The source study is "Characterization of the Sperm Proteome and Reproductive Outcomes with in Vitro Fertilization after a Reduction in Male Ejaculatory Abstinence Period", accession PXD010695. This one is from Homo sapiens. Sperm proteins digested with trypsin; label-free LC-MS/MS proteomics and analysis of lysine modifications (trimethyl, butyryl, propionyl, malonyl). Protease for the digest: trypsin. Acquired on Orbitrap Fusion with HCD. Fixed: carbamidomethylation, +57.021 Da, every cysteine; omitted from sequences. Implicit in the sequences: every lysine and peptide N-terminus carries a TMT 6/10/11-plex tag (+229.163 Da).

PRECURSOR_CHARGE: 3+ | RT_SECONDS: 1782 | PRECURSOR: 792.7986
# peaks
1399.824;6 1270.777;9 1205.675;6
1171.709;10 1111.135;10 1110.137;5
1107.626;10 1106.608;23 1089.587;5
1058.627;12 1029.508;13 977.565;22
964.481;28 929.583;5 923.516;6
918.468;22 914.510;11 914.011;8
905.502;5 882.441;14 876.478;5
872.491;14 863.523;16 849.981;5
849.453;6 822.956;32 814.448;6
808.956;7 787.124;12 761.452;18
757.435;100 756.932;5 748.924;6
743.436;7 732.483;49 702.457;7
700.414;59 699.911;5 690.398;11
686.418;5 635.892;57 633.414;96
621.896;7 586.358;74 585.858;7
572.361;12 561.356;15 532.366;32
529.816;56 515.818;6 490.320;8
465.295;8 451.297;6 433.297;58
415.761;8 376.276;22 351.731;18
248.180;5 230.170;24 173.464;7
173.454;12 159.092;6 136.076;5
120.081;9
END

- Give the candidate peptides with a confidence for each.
  KDQVELVENMVTVGK (very strong, 99%)

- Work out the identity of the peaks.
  [(230.170, "intact tag"), (351.731, "b2 2+"), (376.276, "y1"), (415.761, "b3 2+"), (433.297, "y2"), (465.295, "b4 2+"), (529.816, "b5 2+"), (532.366, "y3"), (586.358, "b6 2+"), (633.414, "y4"), (635.892, "b7 2+"), (700.414, "b8 2+"), (702.457, "b2"), (732.483, "y5"), (748.924, "b9-NH3 2+"), (757.435, "b9 2+"), (787.124, "precursor-NH3 3+"), (814.448, "b10-NH3 2+"), (822.956, "b10 2+"), (863.523, "y6"), (872.491, "b11 2+"), (914.011, "b12-H2O 2+"), (914.510, "b12-H2O 2+ 13C"), (929.583, "b4"), (977.565, "y7"), (1058.627, "b5"), (1089.587, "y8-NH3"), (1106.608, "y8"), (1171.709, "b6"), (1205.675, "y9"), (1270.777, "b7"), (1399.824, "b8")]

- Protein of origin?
  Adenosine 5'-monophosphoramidase HINT3 (HINT3, Q9NQE9), residues 101 to 115.

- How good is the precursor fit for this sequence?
  The calculated m/z equals 792.7974; accordingly, the error equals +1.6 ppm.

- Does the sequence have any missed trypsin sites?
  1, after K1.